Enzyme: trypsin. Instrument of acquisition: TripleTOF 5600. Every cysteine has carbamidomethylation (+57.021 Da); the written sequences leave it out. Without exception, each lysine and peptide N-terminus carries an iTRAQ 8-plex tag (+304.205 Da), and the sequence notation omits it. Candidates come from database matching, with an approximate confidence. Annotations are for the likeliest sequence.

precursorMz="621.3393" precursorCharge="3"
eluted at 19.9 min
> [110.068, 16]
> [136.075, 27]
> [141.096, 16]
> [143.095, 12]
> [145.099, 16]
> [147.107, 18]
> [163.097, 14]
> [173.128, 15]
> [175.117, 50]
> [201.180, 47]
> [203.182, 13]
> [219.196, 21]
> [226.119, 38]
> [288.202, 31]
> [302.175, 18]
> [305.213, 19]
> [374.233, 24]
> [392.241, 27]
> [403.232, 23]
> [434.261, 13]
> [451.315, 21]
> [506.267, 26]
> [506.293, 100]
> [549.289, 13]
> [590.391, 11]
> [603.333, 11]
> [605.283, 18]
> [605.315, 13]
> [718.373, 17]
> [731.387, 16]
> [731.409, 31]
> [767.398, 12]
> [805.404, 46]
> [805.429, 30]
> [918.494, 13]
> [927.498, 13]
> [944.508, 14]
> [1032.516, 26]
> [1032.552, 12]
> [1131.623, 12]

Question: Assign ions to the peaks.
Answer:
y1 +R	175.117
y3 +VE	403.232
y5 +SD	605.283
y6 +L	718.373
y7 +S	805.404
y8 +I	918.494
y9 +N	1032.516
y10 +V	1131.623
b1 +S	392.241
b2 +N	506.293
b3 +P	603.333
b4 +Q	731.409
b6 +VN	944.508
b6-NH3	927.498
internal PQ	226.119
intact tag	305.213

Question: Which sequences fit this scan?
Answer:
1) SNPQVNISLSDVER | very high